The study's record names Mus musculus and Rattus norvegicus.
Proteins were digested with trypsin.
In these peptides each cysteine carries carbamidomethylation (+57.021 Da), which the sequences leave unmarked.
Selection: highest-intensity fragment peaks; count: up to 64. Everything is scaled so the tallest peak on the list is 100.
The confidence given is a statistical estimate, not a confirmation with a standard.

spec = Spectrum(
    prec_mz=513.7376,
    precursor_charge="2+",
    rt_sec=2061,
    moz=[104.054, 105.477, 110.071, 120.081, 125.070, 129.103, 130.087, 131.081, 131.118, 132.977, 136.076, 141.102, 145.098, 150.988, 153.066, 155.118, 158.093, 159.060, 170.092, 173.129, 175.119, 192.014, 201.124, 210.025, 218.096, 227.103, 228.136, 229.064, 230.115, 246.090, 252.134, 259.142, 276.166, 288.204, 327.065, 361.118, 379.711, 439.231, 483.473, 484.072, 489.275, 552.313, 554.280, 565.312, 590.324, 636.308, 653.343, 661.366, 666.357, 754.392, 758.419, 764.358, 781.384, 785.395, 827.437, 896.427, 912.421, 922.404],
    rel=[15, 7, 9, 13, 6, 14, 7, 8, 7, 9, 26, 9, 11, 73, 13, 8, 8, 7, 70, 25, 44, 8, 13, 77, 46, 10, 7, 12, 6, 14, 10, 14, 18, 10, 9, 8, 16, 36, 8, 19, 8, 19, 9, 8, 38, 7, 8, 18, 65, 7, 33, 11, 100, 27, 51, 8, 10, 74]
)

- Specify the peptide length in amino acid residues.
  It has 8 residues.

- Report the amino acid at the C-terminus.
  Arginine [R].

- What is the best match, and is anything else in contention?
  1. NMDNLYTR (prob. 99%)

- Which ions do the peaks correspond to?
  104.054 imm. M, 136.076 imm. Y, 158.093 y1-NH3, 175.119 y1, 218.096 a2, 229.064 b2-NH3, 246.090 b2, 259.142 y2-NH3, 276.166 y2, 361.118 b3, 439.231 y3, 552.313 y4, 666.357 y5, 764.358 y6-NH3, 781.384 y6, 912.421 y7